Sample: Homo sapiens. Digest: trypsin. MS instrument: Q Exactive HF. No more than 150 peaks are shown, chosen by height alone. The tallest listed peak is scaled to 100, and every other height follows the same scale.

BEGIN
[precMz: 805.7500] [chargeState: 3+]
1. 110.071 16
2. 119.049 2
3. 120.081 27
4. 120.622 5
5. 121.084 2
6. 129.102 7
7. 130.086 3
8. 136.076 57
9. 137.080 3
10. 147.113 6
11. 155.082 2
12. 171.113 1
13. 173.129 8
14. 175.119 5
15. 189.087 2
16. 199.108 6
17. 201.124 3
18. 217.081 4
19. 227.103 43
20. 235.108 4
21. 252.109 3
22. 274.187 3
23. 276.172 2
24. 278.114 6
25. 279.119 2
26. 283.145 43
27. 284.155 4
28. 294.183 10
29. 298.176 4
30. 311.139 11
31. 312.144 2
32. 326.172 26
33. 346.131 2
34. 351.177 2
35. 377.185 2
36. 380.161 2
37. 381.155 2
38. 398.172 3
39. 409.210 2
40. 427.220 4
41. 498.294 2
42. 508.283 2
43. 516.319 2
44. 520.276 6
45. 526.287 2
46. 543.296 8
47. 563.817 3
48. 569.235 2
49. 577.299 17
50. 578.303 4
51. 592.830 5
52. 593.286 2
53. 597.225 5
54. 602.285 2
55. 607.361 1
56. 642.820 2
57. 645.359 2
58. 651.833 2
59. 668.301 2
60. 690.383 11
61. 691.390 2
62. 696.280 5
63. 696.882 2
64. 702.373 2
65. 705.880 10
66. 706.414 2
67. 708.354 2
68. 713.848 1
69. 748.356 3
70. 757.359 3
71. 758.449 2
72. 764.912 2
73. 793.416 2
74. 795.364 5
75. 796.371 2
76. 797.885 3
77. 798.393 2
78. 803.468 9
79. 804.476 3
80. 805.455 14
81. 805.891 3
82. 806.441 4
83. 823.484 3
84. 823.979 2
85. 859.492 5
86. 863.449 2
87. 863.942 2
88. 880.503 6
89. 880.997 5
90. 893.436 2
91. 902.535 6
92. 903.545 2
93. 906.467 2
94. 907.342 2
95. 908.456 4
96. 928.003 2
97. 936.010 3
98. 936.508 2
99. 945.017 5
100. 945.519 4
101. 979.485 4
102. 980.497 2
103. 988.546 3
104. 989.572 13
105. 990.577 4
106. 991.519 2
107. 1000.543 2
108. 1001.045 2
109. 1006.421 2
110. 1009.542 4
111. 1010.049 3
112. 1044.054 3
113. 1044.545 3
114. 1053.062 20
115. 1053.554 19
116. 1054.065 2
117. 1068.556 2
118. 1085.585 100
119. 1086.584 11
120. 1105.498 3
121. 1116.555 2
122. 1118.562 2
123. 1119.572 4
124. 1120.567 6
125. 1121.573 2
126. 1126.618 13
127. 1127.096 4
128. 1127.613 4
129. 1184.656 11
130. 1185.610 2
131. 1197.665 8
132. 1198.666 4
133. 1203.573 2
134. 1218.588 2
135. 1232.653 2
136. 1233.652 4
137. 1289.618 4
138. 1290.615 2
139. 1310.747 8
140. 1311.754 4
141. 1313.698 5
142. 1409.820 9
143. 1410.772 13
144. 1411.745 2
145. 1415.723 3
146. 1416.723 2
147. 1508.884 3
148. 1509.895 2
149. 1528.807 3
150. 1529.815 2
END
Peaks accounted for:
147.113	y(1) +K
294.183	y(2) +F
520.276	y(4) +PE
577.299	y(5) +G
690.383	y(6) +L
803.468	y(7) +L
902.535	y(8) +V
989.572	y(9) +S
1126.618	y(10) +H
563.817	y(10)++
1197.665	y(11) +A
1310.747	y(12) +L
1409.820	y(13) +V
1508.884	y(14) +V
823.484	y(15)++ +H
880.503	y(17)++ +GG
945.017	y(18)++ +E
1009.542	y(19)++ +E
1053.062	y(20)++ +S
702.373	y(20)+++
311.139	b(2) +YF
398.172	b(3) +S
1006.421	b(9)
1105.498	b(10) +V
1218.588	b(11) +L
1289.618	b(12) +A
713.848	b(13)++ +H
757.359	b(14)++ +S
129.102	y(1)-H2O
130.086	y(1)-NH3
276.172	y(2)-H2O
936.010	y(18)-H2O++
1000.543	y(19)-H2O++
1044.054	y(20)-H2O++
380.161	b(3)-H2O
748.356	b(14)-H2O++
797.885	b(15)-H2O++
283.145	a(2)
155.082	GP internal
171.113	LG internal
189.087	SE-CO internal
199.108	PE-CO internal
217.081	SE internal
227.103	PE internal
235.108	FS internal
252.109	GGH internal
351.177	GGHV internal
381.155	EGGH internal
110.071	immonium H
120.081	immonium F
136.076	immonium Y
121.084	immonium F M+1
137.080	immonium Y M+1
312.144	b(2) M+1
578.303	y(5) M+1
691.390	y(6) M+1
798.393	b(15)-H2O++ M+1
804.476	y(7) M+1
823.979	y(15)++ M+1
880.997	y(17)++ M+1
903.545	y(8) M+1
936.508	y(18)-H2O++ M+1
945.519	y(18)++ M+1
990.577	y(9) M+1
1001.045	y(19)-H2O++ M+1
1010.049	y(19)++ M+1
1053.554	y(20)++ M+1
1127.613	y(10) M+1
1198.666	y(11) M+1
1290.615	b(12) M+1
1311.754	y(12) M+1
1509.895	y(14) M+1
Match: YFSEEGGHVVLAHSVLLGPEFK (confidence 99%)
Molecular formula: C113H167N27O32; Calculated mass: 2414.2270 Da; Mass error: +0.5 ppm; Share of listed intensity explained: 57%; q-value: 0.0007; Protein match: Laminin subunit alpha-3 (LAMA3, Q16787); Protein positions: 3160-3181; Species: Homo sapiens